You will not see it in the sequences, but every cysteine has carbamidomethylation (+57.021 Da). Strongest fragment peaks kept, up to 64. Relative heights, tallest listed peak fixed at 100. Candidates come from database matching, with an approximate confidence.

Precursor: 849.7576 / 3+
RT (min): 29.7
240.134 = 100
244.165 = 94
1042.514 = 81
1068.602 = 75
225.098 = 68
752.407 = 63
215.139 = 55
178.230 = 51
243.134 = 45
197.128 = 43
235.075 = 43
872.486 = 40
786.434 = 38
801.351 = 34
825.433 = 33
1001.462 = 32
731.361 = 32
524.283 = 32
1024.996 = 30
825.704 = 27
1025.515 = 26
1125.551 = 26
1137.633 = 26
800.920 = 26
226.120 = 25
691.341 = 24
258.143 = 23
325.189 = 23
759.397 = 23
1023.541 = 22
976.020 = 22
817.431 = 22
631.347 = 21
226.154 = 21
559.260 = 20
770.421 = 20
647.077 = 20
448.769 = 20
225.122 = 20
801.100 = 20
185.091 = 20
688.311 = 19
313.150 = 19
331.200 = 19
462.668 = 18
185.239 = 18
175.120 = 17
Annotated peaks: a2 at 215.139; b2-H2O at 225.122; y2-H2O at 226.154; b2 at 243.134; y2 at 244.165; int(AGSP) at 313.150; y3 at 331.200; y7 at 631.347; b12-H3PO4++ at 691.341; y8 at 759.397; y9 at 872.486; b9-CH4SO at 1023.541; y11 at 1068.602; y12-H3PO4 at 1137.633
Suggested sequence: ELEKPM(+15.99)QSKPQS(+79.97)PVIQATAGSPK
Confidence in the match: 0.80
Close rivals: ELEKPM(+15.99)QS(+79.97)KPQSPVIQATAGSPK 0.05
From protein: Brefeldin A-inhibited guanine nucleotide-exchange protein 2 (Arfgef2, A2A5R2); Protein positions: 207-229; Taxon: Mus musculus; Measured neutral mass: 2546.251 Da

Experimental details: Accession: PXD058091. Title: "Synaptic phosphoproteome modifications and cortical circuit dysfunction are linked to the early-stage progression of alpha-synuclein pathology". In terms of species, the sample is from Mus musculus. The sample: strain: C57; material: sensorimotor cortex homogenate; treatment: monomeric alpha-synuclein (control); time: 3 months post-injection; extract: phosphopeptide enrichment (PolyMAC). Proteolysis: trypsin. Fragmentation: HCD; instrument: Orbitrap Fusion Lumos.